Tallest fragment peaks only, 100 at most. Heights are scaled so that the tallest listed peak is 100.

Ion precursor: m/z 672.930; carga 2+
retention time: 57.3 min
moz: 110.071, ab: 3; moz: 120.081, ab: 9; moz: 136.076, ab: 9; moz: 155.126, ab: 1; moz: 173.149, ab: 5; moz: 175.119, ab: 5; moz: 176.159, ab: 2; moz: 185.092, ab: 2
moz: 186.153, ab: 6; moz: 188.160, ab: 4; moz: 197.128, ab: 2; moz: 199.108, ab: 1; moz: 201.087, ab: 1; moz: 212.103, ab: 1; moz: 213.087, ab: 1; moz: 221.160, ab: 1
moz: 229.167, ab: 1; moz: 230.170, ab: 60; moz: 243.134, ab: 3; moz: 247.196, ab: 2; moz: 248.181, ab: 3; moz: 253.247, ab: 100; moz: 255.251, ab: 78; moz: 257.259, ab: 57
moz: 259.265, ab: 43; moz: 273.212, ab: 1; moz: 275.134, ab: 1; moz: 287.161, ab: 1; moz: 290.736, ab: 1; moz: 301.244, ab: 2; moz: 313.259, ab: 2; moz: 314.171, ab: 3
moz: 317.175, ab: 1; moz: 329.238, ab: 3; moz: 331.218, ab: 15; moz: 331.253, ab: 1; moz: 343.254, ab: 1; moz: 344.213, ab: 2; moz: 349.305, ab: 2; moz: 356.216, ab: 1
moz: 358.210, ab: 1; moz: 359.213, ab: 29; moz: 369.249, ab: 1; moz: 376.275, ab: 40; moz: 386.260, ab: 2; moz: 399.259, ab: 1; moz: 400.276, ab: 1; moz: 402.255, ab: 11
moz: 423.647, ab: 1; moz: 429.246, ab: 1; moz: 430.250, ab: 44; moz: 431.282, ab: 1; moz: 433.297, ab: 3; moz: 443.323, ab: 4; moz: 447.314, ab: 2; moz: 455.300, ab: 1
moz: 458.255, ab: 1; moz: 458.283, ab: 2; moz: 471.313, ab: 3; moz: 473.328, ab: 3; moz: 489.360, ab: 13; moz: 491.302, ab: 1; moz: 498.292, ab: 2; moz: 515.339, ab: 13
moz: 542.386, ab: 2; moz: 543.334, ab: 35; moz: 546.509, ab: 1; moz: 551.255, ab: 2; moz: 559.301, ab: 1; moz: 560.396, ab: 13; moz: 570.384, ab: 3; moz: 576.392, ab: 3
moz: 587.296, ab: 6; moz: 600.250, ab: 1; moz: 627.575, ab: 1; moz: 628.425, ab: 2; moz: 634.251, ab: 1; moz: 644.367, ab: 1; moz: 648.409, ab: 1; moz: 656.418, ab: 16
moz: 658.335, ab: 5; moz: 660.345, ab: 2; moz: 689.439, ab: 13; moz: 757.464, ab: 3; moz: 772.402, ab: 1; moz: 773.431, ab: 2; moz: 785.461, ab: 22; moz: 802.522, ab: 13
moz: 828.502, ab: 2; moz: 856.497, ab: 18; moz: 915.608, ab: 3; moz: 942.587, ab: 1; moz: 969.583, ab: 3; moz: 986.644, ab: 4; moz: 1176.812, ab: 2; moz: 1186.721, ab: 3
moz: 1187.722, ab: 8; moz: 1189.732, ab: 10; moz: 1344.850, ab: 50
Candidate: (+229.16)-EAIIEAIK(+229.16)
Confidence: high, 99%
Mods: a TMT 6/10/11-plex tag on the N-terminus and a TMT 6/10/11-plex tag on K8
Elemental formula: C56[13C]8H111N11[15N]2O17
Theoretical neutral mass: 1343.8430 Da
Intensity explained: 49%
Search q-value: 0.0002
Peaks accounted for: 230.170 -> intact tag, 314.171 -> int IEA, 331.218 -> a1, 356.216 -> int IIE, 359.213 -> b1, 376.275 -> y1, 402.255 -> a2, 430.250 -> b2, 489.360 -> y2, 515.339 -> a3, 542.386 -> y3-H2O, 543.334 -> b3, 560.396 -> y3, 628.425 -> a4, 656.418 -> b4, 689.439 -> y4, 757.464 -> a5, 785.461 -> b5, 802.522 -> y5, 828.502 -> a6, 856.497 -> b6, 915.608 -> y6, 969.583 -> b7, 986.644 -> y7, 1344.850 -> precursor

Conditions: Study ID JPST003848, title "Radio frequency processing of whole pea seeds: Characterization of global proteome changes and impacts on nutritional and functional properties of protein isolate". The sample was obtained from Lathyrus oleraceus subsp. oleraceus. Conditions of this sample: material: seed protein isolate. Protein digestion was performed with trypsin. The instrument in this experiment was Q Exactive.